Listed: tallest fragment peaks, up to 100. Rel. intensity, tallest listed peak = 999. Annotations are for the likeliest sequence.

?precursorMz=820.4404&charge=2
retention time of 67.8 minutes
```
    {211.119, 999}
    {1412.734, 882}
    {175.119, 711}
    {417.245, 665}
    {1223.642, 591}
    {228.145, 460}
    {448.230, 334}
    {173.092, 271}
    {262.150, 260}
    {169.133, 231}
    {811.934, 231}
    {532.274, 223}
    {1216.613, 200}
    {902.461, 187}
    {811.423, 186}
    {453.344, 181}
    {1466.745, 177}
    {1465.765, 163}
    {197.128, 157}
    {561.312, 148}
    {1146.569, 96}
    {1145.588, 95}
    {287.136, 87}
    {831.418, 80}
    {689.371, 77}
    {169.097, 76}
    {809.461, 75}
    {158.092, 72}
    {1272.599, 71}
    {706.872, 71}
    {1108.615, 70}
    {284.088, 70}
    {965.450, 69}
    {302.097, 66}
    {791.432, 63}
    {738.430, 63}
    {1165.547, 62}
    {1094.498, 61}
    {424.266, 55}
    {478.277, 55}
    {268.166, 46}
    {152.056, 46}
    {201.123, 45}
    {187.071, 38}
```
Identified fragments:
y1 +R	175.119
y3 +IE	417.245
y4 +D	532.274
y7 +LGE	831.418
y8 +A	902.461
y11 +GSV	1145.588
y12 +A	1216.613
y14 +PV	1412.734
y14^2	706.872
b2 +AR	228.145
b4 +PV	424.266
b8	738.430
b9 +A	809.461
b12 +LGE	1108.615
b13 +D	1223.642
b15 +IE	1465.765
y1-17	158.092
y2-17	287.136
b2-17	211.119
b5-17	478.277
p-18^2	811.423
p-17^2	811.934
PV-28 internal	169.133
GE internal	187.071
PV internal	197.128
PVA internal	268.166
GED-18 internal	284.088
GED internal	302.097
Assignment: ARPVAGSVALGEDIER
Est. probability: 99%
Mods: none | Formula: C69H118N22O24 | Precursor mass error: -1.6 ppm | Explained intensity: 77% | Bond coverage: 8 of 15 | Precursor neutral mass: 1638.866 Da | Stretches of unproven order: A1-R2, P3-V4, G6-V8, L10-E12, I14-E15

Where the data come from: The study's record names Alteromonas macleodii and Ruegeria pomeroyi DSS-3. The sample: strain: DSS-3; material: cells; medium: acetate. Protease used: trypsin. The experiment used Orbitrap Fusion as its mass spectrometer.